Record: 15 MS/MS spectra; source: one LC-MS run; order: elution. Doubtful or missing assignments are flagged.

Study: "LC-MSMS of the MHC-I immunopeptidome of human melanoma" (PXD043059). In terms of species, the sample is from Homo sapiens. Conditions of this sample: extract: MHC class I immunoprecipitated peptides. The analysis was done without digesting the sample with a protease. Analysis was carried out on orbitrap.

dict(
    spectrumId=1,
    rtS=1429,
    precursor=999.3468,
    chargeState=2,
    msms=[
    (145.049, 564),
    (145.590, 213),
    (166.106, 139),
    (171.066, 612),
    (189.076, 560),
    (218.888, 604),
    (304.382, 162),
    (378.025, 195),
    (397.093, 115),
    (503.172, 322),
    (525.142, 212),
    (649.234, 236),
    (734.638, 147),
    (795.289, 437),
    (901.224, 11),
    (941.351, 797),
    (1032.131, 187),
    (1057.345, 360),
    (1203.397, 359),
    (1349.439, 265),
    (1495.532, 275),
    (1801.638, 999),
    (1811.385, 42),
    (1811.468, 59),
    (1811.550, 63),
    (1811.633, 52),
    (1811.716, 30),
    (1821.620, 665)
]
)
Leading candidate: no peptide assigned

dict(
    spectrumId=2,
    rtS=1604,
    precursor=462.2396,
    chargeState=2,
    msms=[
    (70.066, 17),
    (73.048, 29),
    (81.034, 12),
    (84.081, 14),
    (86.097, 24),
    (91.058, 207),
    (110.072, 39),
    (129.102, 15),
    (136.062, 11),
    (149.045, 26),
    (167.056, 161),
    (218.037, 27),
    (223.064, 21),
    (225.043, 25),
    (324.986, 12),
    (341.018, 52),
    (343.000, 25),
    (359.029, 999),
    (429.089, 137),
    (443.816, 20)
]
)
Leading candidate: unassigned

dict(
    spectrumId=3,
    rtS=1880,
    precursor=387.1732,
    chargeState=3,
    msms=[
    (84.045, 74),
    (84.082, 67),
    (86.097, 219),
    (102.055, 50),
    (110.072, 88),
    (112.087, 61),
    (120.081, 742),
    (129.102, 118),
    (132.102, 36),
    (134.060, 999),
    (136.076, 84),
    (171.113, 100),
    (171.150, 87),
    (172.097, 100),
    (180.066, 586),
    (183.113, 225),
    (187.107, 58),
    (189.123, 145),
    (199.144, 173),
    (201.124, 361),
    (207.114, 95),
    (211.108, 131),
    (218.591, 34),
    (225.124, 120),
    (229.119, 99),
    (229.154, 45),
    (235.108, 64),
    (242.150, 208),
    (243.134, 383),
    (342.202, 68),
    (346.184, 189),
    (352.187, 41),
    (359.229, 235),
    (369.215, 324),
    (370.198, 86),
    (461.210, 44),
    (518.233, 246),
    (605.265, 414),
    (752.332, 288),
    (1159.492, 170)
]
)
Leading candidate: unknown

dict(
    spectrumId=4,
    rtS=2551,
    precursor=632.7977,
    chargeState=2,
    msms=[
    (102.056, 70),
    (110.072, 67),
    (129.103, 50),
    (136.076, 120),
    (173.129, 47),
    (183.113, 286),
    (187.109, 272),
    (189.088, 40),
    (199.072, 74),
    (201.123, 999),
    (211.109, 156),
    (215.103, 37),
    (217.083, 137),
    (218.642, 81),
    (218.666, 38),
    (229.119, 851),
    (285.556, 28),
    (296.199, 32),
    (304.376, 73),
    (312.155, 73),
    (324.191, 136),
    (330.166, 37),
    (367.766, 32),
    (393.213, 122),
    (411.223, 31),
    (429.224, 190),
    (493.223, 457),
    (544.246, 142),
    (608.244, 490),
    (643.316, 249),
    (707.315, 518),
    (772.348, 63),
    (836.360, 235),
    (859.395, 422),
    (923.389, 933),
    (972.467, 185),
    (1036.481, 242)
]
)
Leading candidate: no peptide assigned

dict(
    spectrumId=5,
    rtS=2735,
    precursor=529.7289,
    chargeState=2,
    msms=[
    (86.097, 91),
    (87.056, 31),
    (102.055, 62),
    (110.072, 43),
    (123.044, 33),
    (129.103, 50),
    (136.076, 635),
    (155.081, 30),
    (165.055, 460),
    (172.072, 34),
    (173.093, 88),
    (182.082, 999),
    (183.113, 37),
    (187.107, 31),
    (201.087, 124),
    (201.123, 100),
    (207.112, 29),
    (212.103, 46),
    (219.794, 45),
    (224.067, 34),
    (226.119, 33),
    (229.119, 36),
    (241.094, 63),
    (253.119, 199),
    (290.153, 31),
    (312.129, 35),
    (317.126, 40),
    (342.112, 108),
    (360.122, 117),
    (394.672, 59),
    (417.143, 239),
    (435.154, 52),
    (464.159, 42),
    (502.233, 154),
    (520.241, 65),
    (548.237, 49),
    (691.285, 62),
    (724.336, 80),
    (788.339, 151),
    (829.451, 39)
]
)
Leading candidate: ETM(ox)GINGSAY, fairly high
PTMs: oxidation on M3
Fragment ions: 182.082 [y1], 253.119 [y2], 435.154 [b4], 548.237 [b5], 360.122 [b3-H2O], 417.143 [b4-H2O], 788.339 [b8-H2O], 102.055 [a1], 520.241 [a5], 172.072 [internal-NG], 86.097 [imm. L/I], 87.056 [imm. N], 136.076 [imm. Y]

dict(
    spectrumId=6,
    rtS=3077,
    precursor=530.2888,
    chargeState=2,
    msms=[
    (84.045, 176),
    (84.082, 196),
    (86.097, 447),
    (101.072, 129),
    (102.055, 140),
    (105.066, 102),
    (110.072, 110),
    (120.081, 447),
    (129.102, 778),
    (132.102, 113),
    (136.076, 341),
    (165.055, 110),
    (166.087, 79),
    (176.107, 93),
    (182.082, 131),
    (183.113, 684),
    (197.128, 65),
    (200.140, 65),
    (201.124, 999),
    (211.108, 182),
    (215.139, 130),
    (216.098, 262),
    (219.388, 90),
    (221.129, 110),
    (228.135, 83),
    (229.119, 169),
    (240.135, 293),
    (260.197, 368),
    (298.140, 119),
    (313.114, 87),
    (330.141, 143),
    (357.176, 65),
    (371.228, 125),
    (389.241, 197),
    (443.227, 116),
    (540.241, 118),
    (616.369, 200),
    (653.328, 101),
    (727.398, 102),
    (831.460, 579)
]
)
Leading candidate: EVSQNIEKL, fairly high
PTMs: none
Fragment ions: 132.102 [y1], 260.197 [y2], 389.241 [y3], 616.369 [y5], 831.460 [y7], 229.119 [b2], 371.228 [y3-H2O], 727.398 [y6-NH3], 211.108 [b2-H2O], 298.140 [b3-H2O], 540.241 [b5-H2O], 653.328 [b6-H2O], 102.055 [a1], 201.124 [a2], 200.140 [internal-NI-CO], 216.098 [internal-SQ], 228.135 [internal-NI], 330.141 [internal-SQN], 357.176 [internal-NIE], 443.227 [internal-SQNI], 84.045 [imm. E-H2O], 84.082 [imm. K-NH3], 86.097 [imm. L/I], 101.072 [imm. Q]

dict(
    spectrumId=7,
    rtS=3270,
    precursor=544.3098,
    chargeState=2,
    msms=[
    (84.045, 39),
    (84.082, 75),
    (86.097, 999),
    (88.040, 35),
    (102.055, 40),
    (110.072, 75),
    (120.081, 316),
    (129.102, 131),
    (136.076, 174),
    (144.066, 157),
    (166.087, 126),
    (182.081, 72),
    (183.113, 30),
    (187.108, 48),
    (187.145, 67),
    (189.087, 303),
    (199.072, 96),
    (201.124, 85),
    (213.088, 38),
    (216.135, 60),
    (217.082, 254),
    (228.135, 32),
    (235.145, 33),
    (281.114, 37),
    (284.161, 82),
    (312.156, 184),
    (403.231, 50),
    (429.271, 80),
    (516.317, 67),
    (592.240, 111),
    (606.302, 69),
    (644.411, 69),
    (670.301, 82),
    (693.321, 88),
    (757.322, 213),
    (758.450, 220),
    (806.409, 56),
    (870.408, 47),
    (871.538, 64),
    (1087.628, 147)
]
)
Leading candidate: DTINKIRDL, high
PTMs: none
Fragment ions: 403.231 [y3], 516.317 [y4], 644.411 [y5], 758.450 [y6], 871.538 [y7], 217.082 [b2], 199.072 [b2-H2O], 312.156 [b3-H2O], 88.040 [a1], 189.087 [a2], 228.135 [internal-IN], 84.082 [imm. K-NH3], 86.097 [imm. L/I]

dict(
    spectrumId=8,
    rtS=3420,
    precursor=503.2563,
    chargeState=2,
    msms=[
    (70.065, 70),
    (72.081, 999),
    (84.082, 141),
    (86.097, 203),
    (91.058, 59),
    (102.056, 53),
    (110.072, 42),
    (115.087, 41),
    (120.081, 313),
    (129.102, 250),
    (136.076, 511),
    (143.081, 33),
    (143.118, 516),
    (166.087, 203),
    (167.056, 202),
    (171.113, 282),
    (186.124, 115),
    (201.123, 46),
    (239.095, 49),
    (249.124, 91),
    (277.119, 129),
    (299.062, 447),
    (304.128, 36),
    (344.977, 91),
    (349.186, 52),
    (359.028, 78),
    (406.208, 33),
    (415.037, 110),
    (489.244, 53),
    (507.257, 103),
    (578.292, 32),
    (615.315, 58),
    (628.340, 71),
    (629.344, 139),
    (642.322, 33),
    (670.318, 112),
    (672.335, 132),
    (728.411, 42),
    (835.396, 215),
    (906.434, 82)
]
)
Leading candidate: VAYGKGTYF, fairly high
PTMs: none
Fragment ions: 166.087 [y1], 615.315 [y5], 672.335 [y6], 835.396 [y7], 906.434 [y8], 171.113 [b2], 143.118 [a2], 186.124 [internal-GK], 349.186 [internal-YGK], 406.208 [internal-YGKG], 72.081 [imm. V], 84.082 [imm. K-NH3], 120.081 [imm. F], 136.076 [imm. Y]

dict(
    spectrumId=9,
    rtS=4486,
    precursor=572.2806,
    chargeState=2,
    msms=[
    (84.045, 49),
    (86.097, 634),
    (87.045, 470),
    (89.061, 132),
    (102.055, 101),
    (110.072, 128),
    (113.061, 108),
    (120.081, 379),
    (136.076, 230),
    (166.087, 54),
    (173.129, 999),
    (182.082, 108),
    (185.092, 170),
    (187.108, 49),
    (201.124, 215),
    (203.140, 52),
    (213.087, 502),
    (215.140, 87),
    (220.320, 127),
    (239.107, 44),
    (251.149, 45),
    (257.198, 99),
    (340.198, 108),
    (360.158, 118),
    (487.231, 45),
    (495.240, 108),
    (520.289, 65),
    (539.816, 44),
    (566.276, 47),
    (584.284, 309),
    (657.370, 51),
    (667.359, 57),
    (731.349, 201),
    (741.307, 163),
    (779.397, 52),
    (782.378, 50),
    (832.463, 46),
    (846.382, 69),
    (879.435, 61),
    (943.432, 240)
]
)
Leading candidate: SIPDFPM(ox)HLA, high
PTMs: oxidation on M7
Fragment ions: 203.140 [y2], 340.198 [y3], 487.231 [y4], 584.284 [y5], 731.349 [y6], 846.382 [y7], 943.432 [y8], 201.124 [b2], 520.289 [y5-CH4SO], 667.359 [y6-CH4SO], 782.378 [y7-CH4SO], 879.435 [y8-CH4SO], 173.129 [a2], 185.092 [internal-PD-CO], 213.087 [internal-PD], 251.149 [internal-HL], 360.158 [internal-PDF], 495.240 [internal-PM(ox)HL], 741.307 [internal-PDFPM(ox)H], 86.097 [imm. L/I], 110.072 [imm. H], 120.081 [imm. F]

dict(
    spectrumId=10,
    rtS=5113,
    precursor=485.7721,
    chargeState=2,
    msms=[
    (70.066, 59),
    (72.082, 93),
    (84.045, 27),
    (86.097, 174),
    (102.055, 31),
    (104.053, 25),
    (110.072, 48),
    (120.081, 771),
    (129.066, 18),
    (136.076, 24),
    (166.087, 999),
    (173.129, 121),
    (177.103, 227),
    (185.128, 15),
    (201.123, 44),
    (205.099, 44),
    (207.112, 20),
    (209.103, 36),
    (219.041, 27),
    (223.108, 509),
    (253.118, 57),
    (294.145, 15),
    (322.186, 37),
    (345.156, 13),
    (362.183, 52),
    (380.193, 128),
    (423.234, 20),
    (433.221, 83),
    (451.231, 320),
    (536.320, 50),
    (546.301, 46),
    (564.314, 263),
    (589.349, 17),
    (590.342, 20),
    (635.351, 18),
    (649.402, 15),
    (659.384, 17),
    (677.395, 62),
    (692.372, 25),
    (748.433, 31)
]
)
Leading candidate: ELHAIIAGF, fairly high or LAHEILAGF, very low
PTMs: none
Fragment ions (best match): 166.087 [y1], 223.108 [y2], 294.145 [y3], 380.193 [b3], 451.231 [b4], 564.314 [b5], 677.395 [b6], 748.433 [b7], 205.099 [y2-H2O], 362.183 [b3-H2O], 433.221 [b4-H2O], 546.301 [b5-H2O], 659.384 [b6-H2O], 102.055 [a1], 423.234 [a4], 536.320 [a5], 649.402 [a6], 129.066 [internal-AG], 185.128 [internal-AI], 209.103 [internal-HA], 322.186 [internal-LHA], 84.045 [imm. E-H2O], 86.097 [imm. L/I], 110.072 [imm. H], 120.081 [imm. F]

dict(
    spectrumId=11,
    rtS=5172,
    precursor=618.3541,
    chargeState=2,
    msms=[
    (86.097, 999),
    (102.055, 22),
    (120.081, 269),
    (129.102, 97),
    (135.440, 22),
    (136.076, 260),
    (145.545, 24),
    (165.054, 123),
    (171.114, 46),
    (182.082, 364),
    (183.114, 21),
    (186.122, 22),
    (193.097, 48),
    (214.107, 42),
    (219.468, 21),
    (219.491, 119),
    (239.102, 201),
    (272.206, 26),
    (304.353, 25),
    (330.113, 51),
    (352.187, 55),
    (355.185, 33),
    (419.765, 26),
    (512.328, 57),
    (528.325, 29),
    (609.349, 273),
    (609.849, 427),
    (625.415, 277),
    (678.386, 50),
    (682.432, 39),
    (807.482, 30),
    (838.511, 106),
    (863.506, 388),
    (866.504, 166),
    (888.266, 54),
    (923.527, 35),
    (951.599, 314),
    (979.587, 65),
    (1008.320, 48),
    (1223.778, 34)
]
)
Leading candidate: unknown

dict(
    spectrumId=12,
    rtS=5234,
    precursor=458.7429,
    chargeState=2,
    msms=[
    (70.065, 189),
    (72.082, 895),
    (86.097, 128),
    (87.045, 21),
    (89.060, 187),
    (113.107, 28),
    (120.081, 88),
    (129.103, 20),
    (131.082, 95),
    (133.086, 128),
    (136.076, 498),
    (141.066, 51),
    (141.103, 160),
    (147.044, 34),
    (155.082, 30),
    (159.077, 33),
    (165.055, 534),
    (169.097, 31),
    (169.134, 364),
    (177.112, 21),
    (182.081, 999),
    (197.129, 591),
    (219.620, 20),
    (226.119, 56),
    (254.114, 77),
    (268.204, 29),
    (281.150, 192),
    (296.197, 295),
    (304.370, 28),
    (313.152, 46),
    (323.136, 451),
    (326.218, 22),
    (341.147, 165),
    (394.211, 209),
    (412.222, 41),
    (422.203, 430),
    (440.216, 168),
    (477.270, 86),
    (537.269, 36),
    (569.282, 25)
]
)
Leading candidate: unknown

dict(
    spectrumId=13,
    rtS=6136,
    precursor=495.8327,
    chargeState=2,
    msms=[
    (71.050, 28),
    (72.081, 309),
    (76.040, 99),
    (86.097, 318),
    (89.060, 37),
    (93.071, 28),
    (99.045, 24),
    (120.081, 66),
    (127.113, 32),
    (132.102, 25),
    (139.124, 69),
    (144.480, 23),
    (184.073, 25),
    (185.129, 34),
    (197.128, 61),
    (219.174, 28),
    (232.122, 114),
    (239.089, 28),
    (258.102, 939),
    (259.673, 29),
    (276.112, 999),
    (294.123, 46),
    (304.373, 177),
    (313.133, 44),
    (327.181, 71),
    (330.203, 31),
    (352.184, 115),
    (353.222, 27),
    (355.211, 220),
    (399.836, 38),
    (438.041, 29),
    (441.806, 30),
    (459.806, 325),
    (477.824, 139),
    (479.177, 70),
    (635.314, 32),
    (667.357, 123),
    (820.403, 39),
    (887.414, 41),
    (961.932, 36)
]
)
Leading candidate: no reliable match

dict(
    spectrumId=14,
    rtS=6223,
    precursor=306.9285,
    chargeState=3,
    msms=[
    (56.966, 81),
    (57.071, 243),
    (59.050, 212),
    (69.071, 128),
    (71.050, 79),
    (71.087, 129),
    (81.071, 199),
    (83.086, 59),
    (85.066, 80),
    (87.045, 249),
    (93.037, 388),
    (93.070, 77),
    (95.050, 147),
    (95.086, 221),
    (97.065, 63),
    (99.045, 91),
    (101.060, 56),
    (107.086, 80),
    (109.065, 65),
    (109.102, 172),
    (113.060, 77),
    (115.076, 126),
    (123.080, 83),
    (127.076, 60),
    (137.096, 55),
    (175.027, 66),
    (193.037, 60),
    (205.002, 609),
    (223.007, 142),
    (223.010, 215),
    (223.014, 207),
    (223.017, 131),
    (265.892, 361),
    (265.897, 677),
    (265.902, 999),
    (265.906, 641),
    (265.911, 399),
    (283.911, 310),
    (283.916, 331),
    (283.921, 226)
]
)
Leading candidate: not identified

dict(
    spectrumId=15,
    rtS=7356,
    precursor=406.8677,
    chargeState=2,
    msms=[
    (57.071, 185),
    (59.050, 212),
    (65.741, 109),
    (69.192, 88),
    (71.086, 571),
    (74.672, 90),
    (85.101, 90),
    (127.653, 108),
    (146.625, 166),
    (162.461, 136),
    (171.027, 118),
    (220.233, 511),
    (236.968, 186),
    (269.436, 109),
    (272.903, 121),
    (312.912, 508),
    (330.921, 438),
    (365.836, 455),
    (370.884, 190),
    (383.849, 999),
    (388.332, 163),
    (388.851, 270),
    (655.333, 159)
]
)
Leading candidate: no confident match